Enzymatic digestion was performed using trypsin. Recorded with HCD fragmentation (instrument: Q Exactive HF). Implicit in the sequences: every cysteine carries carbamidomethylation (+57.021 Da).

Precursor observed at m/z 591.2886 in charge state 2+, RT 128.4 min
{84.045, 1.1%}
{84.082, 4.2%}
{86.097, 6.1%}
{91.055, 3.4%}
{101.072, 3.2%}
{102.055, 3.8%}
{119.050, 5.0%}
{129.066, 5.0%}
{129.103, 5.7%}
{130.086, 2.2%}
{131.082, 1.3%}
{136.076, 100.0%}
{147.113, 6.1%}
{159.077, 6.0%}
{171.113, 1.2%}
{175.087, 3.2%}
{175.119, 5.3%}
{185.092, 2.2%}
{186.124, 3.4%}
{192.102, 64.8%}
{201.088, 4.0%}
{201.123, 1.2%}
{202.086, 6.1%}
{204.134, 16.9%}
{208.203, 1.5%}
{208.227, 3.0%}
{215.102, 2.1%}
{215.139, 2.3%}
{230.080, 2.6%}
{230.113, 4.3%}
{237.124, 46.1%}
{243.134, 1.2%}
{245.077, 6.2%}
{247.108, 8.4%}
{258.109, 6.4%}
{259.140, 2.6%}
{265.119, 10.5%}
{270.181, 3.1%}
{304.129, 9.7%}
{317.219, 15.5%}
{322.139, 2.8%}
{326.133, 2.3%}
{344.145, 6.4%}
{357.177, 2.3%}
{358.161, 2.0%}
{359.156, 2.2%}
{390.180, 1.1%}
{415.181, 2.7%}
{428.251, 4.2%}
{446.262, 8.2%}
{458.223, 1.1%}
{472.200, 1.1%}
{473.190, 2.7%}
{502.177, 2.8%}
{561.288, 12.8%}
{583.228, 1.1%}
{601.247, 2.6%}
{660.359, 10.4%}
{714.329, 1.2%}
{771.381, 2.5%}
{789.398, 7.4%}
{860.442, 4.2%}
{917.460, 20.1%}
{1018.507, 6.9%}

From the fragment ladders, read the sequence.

Taking the precursor at m/z 591.2886 with its charge of 2+, we get a neutral mass of 1180.563 Da.

y series, read from the C-terminus, beginning at water plus a proton (19.018):
y1 147.113: +128.095 = K
y2 204.134: +57.021 = G
y3 317.219: +113.085 = L/I
y4 446.262: +129.043 = E
y5 561.288: +115.026 = D
y6 660.359: +99.071 = V
y7 789.398: +129.039 = E
y8 860.442: +71.044 = A
y9 917.460: +57.018 = G
y10 1018.507: +101.047 = T
How far from the last y ion to MH+? 163.06 = Y

From the N-terminus, the b series, with one proton (1.007) as its origin:
b2 265.119: +264.112 = a gap consistent with T + Y
b3 322.139: +57.020 = G

Result: YTGAEVDELGK, 1180.561 Da (calculated). The mass differences alone cannot distinguish L from I.

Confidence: 99%
Matched peaks:
m/z 147.11: y1
m/z 204.13: y2
m/z 317.22: y3
m/z 446.26: y4
m/z 561.29: y5
m/z 660.36: y6
m/z 789.40: y7
m/z 860.44: y8
m/z 917.46: y9
m/z 1018.51: y10
m/z 265.12: b2
m/z 322.14: b3
m/z 129.10: y1-H2O
m/z 130.09: y1-NH3
m/z 186.12: y2-H2O
m/z 428.25: y4-H2O
m/z 247.11: b2-H2O
m/z 304.13: b3-H2O
m/z 237.12: a2
m/z 101.07: internal GA-CO
m/z 129.07: internal GA
m/z 131.08: internal TG-CO
m/z 159.08: internal TG
m/z 171.11: internal LG
m/z 201.09: internal AE
m/z 215.10: internal VD
m/z 215.14: internal EL-CO
m/z 230.11: internal TGA
m/z 243.13: internal EL
m/z 245.08: internal DE
m/z 258.11: internal GAE
m/z 326.13: internal EVD-H2O
m/z 344.15: internal EVD
m/z 357.18: internal GAEV
m/z 358.16: internal DEL
m/z 359.16: internal TGAE
m/z 415.18: internal AEVD
m/z 473.19: internal EVDE
m/z 84.05: Imm-E-H2O
m/z 84.08: Imm-K-NH3
m/z 86.10: Imm-L/I
m/z 102.06: Imm-E
m/z 136.08: Imm-Y